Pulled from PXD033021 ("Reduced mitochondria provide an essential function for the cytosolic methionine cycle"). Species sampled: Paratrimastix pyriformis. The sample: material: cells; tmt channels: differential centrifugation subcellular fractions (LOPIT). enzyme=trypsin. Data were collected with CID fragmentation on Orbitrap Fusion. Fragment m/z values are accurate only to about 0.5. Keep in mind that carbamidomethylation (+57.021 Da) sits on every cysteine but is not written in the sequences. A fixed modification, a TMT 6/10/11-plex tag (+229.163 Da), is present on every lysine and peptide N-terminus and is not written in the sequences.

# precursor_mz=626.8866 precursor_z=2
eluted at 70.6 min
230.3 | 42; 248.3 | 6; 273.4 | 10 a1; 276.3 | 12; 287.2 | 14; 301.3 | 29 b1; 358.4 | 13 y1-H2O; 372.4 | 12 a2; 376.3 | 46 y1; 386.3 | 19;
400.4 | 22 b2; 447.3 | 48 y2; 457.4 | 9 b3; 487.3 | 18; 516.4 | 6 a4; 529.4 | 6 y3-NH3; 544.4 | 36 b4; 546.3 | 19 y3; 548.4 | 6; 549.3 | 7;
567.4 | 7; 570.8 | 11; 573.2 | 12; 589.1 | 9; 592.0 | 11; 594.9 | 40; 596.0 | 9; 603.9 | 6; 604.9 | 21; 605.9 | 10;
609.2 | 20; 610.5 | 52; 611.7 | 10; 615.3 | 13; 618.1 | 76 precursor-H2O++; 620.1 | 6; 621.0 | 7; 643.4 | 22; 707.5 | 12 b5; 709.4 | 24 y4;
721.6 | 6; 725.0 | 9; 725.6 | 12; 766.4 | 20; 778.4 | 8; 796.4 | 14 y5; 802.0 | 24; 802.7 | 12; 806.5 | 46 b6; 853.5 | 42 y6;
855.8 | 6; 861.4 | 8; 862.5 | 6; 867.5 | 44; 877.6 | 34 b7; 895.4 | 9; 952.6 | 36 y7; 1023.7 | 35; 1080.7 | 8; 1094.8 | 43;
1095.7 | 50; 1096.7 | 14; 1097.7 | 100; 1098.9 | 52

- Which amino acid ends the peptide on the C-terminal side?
  Lysine, K.

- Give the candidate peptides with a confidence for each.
  AVGSYVAK
Est. probability: 99%

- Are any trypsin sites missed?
  Zero missed sites.

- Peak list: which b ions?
  b1, b2, b3, b4, b5, b6 and b7.

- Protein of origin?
  ZFYVE26-like TPR repeats domain-containing protein (PAPYR_4947, A0ABQ8UIU8), residues 856 to 863.

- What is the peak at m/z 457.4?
  At m/z 457.4: b3, corresponding to the first 3 residues (AVG), charge 1+.